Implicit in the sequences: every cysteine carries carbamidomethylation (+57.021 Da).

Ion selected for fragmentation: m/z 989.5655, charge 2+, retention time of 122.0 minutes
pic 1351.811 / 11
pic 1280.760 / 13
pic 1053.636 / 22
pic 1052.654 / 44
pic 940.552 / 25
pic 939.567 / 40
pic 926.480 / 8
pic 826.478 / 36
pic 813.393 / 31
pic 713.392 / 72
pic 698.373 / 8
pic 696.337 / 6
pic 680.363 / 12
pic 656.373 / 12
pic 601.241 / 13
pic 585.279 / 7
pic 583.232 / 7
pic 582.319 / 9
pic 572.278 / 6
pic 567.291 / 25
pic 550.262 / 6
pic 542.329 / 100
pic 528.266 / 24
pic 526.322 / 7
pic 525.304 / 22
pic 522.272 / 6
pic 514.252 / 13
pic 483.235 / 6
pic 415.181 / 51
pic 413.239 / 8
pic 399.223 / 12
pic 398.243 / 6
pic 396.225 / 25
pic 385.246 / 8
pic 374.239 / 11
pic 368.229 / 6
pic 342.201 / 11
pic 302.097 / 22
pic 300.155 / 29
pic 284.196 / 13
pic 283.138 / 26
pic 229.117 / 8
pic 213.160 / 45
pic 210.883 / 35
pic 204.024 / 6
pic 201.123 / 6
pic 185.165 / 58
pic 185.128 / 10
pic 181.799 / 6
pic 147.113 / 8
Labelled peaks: 147.113 = y1 +K; 374.239 = y3 +NI; 542.329 = y5 +PA; 656.373 = y6 +N; 713.392 = y7 +G; 826.478 = y8 +I; 939.567 = y9 +L; 1052.654 = y10 +I; 1280.760 = y12 +DI; 1351.811 = y13 +A; 213.160 = b2 +VL; 284.196 = b3 +A; 399.223 = b4 +D; 514.252 = b5 +D; 698.373 = b7 +LA; 813.393 = b8 +D; 926.480 = b9 +I; 525.304 = y5-NH3; 680.363 = b7-H2O; 185.165 = a2; 185.128 = internal LA; 201.123 = internal DL-CO; 229.117 = internal DL; 283.138 = internal NPA; 300.155 = internal LAD; 302.097 = internal ADD; 342.201 = internal DII; 396.225 = internal PANI; 398.243 = internal LIGN; 413.239 = internal LADI; 415.181 = internal LADD
Peptide call: VLADDLADIILIGNPANIK, 50%; or VLADDIADIILIGNPANIK, 50%
Observed mass: 1977.116 Da

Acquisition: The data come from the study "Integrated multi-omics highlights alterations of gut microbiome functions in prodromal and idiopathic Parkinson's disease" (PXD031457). Protease for the digest: trypsin. Instrument = Q Exactive HF.